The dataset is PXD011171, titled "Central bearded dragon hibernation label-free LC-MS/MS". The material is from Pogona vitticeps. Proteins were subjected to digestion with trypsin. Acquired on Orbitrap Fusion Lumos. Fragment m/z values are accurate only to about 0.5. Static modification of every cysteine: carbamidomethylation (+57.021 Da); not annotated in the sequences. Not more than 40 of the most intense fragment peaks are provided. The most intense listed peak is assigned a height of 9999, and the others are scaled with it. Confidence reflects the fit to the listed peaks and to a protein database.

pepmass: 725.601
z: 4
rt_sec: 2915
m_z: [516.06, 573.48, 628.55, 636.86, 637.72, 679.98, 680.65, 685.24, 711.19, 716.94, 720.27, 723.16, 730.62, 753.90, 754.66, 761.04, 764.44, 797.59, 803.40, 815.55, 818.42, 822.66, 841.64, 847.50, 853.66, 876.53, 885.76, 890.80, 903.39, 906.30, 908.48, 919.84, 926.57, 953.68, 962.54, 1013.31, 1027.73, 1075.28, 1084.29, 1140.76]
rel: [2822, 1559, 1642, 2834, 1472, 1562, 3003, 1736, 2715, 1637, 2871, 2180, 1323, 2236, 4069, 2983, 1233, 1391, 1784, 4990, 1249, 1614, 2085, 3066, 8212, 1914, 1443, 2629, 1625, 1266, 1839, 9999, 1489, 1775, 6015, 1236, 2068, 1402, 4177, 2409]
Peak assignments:
y13(2+) 753.90
y18(3+) 685.24
y19(2+) 1084.29
y19(3+) 723.16
y20(2+) 1140.76
y20(3+) 761.04
y21(3+) 815.55
b8 847.50
y16(2+) or y24(3+) 919.84
ID: AASLNYLNKSSEDSFQDSQGLRPESR
ID confidence: probable
Other candidates: none
PTMs: none; Chemical formula: C121H191N37O46; Monoisotopic mass: 2898.3744 Da; Bonds covered: 5 of 25; From protein: Kinesin light chain (KLC4, A0A6J0TZW0); Protein's organism: Pogona vitticeps; Residues whose order the peaks leave open: A1-N5, K9-D13, S14-R26